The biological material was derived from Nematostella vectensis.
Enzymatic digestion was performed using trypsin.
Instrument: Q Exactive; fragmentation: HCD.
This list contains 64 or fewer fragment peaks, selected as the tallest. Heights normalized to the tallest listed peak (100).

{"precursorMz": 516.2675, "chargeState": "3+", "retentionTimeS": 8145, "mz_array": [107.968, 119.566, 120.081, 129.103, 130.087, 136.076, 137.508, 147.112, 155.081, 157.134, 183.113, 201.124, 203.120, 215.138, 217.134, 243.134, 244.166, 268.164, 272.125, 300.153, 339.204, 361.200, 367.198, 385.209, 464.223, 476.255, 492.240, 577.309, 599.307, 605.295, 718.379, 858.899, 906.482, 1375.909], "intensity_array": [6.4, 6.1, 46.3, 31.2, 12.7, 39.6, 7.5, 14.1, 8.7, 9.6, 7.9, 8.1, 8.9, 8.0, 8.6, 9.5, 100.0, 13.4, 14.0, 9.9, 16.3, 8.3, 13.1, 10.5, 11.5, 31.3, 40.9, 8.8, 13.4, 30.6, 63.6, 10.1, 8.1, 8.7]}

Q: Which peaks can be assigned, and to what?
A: 147.112 y1 +K; 244.166 y2 +P; 476.255 y4 +TM; 605.295 y5 +E; 718.379 y6 +L; 272.125 b3 +EAA; 385.209 b4 +I; 599.307 b6 +VD; 129.103 y1-H2O; 130.087 y1-NH3; 367.198 b4-H2O; 215.138 int LE-CO; 243.134 int LE

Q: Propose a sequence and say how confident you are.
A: {"EAAIVDMVLETMPK": 0.99}

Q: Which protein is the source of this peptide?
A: Band 7 domain-containing protein (NEMVEDRAFT_v1g160746, A7RMZ4), residues 352 to 365.

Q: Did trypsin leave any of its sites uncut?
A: Zero missed sites.

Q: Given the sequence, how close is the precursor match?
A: Error +1.6 ppm vs. calculated m/z 516.2667.

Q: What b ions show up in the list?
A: b3, b4 and b6.